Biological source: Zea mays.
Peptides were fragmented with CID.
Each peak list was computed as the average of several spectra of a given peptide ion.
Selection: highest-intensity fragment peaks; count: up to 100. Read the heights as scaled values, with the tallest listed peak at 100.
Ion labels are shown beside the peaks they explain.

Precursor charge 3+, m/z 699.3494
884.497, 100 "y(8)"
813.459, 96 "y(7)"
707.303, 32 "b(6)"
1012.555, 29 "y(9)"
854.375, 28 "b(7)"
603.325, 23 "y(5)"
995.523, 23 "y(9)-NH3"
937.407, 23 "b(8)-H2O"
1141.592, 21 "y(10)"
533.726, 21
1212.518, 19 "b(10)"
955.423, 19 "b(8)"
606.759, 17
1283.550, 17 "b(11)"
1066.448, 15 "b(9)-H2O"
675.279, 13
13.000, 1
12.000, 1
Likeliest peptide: VYGSWNFTEQALPDDLIK (90%)
Mods: none
Matched intensity: 89%
Bond coverage: 7 of 17